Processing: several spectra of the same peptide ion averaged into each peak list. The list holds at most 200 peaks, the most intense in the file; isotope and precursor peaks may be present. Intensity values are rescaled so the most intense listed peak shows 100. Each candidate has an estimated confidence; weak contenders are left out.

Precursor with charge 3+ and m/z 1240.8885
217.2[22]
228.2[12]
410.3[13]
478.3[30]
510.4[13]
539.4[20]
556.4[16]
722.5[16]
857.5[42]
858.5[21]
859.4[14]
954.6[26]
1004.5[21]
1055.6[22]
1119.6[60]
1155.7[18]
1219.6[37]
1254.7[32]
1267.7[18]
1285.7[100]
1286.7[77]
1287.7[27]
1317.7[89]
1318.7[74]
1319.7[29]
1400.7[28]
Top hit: VVSFVGM(+15.99)HMDVVPANGSEWDFDPFSLTFDSEDK
Confidence: 30%
Close rivals: VVSFVGMHM(+15.99)DVVPANGSEWDFDPFSLTFDSEDK - 30%
Same sequence; the site is what is uncertain.
Ions assigned, assuming the first: [(1285.7, "y11"), (1317.7, "b12"), (1286.7, "y11 13C"), (1318.7, "b12 13C"), (1119.6, "b10"), (478.3, "y4"), (1400.7, "y12"), (954.6, "y8"), (217.2, "b4 2+"), (1004.5, "b9"), (722.5, "y6-H2O")]

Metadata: Source species: Zea mays. Fragmentation: HCD. Fragments were measured at unit resolution, so match them within 0.5 m/z.